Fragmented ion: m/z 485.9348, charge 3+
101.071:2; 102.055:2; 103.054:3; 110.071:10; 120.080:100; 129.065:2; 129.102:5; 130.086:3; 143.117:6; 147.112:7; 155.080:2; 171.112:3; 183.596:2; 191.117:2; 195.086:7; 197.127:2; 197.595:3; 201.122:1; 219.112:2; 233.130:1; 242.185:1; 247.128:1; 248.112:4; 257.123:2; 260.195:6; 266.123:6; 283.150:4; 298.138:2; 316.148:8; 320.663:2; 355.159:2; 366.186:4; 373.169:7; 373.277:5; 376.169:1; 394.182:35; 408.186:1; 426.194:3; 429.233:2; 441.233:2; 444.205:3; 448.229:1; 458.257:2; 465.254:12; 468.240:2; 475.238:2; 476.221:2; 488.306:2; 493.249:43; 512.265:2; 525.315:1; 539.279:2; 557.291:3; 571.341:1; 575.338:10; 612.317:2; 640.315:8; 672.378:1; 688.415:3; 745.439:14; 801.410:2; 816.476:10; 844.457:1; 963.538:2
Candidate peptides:
1) HGAQVFAGLSDLLK	firm
Mods: none
Monoisotopic mass: 1454.7882 Da
Explained intensity: 88%
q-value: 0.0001
Taxon: Nitrospira moscoviensis
What each peak is: 147.112 y1, 260.195 y2, 373.277 y3, 488.306 y4, 575.338 y5, 688.415 y6, 745.439 y7, 816.476 y8, 963.538 y9, 195.086 b2, 266.123 b3, 394.182 b4, 197.595 b4++, 493.249 b5, 247.128 b5++, 640.315 b6, 320.663 b6++, 441.233 b9++, 129.102 y1-H2O, 130.086 y1-NH3, 242.185 y2-H2O, 248.112 b3-H2O, 376.169 b4-H2O, 475.238 b5-H2O, 476.221 b5-NH3, 366.186 a4, 465.254 a5, 129.065 internal GA, 143.117 internal GL-CO, 171.112 internal GL, 191.117 internal FA-CO, 201.122 internal LS, 219.112 internal FA, 257.123 internal GAQ, 298.138 internal LSD-H2O, 316.148 internal LSD, 373.169 internal GLSD, 429.233 internal LSDL, 101.071 Q immonium, 110.071 H immonium, 120.080 F immonium

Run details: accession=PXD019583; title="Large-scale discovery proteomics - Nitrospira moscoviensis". The sample was sourced from Nitrospira moscoviensis. Sample details: run type: fraction series; strain: M-1; genome: NZ_CP011801.1; material: cells; medium: NOB mineral salts medium with nitrite; setting: membrane bioreactor, steady state; extract: soluble protein fraction, high pH reversed-phase fractionated; fraction: high pH fraction 7. The protein sample was treated with trypsin for digestion. Tandem mass spectra were obtained on Q Exactive.